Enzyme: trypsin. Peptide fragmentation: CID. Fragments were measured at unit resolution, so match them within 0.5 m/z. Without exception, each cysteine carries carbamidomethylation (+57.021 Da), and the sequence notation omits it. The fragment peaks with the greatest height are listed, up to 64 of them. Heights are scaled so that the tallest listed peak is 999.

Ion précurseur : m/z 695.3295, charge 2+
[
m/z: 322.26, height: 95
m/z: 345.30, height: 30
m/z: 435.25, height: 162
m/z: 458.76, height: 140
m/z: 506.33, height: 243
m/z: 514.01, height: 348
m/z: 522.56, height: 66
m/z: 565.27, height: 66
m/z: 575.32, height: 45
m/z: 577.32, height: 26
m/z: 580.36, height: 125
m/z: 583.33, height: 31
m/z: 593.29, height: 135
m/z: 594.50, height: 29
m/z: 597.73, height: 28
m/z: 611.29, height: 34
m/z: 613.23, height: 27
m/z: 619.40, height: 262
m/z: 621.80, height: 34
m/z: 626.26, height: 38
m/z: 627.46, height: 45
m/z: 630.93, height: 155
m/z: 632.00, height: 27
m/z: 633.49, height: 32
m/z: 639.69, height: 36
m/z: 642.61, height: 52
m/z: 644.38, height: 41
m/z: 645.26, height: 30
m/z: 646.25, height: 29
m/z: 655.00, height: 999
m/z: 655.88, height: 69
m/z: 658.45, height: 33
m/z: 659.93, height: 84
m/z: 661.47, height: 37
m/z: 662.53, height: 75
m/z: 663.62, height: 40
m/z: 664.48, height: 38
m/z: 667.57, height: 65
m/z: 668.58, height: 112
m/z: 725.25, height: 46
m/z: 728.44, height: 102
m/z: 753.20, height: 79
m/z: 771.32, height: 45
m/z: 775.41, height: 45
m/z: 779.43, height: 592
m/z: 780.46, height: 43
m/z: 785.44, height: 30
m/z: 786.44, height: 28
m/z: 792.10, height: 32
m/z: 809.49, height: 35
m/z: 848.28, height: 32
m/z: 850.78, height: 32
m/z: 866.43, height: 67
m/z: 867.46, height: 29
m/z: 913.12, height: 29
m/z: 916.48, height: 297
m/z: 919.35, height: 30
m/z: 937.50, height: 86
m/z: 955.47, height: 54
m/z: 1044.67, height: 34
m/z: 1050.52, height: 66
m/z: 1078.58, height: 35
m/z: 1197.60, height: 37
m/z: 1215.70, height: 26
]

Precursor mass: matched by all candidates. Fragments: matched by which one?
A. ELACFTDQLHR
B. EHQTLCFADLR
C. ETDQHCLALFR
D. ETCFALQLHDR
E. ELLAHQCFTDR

Option: C; peptide: ETDQHCLALFR.

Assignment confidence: very high, 99%
Fragment matches: 322.26 is y2, 435.25 is y3, 506.33 is y4, 619.40 is y5, 779.43 is y6, 916.48 is y7, 458.76 is y7++, 1044.67 is y8, 580.36 is y9++, 630.93 is y10++, 611.29 is b5, 771.32 is b6, 955.47 is b8, 593.29 is b5-H2O, 753.20 is b6-H2O, 866.43 is b7-H2O, 937.50 is b8-H2O, 1050.52 is b9-H2O, 1197.60 is b10-H2O, 780.46 is y6 isotope